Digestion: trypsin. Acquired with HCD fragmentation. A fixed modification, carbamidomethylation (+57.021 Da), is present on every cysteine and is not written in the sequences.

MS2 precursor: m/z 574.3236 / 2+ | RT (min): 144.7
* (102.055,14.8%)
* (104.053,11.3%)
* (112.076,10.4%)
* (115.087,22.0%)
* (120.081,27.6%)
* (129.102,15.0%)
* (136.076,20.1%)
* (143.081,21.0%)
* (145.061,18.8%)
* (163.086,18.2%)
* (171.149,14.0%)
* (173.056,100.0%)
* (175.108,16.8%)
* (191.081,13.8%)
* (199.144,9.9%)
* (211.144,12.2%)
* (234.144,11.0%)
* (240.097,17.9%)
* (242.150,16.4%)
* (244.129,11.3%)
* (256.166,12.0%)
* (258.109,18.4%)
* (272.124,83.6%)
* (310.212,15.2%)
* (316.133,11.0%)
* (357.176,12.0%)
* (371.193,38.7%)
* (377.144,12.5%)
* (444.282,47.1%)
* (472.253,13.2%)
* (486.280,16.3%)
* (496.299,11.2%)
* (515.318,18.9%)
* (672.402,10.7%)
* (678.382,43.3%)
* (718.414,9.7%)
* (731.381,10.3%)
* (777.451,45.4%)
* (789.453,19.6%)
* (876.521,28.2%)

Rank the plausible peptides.
(carb)-EVVVYAPLSK
Reliability: very strong, 99%

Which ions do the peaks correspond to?
234.144 y2 +SK
444.282 y4 +PL
515.318 y5 +A
678.382 y6 +Y
777.451 y7 +V
876.521 y8 +V
173.056 b1 +(carb)-E
272.124 b2 +V
371.193 b3 +V
129.102 y1-H2O
145.061 a1
244.129 a2
171.149 internal VV-CO
199.144 internal VV
211.144 internal PL
102.055 Imm-E
136.076 Imm-Y

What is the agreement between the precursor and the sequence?
m/z calculated: 574.3215. Resulting error: +3.6 ppm.

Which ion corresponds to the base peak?
The m/z 173.056 peak is b1, meaning the first residue (E), charge 1+.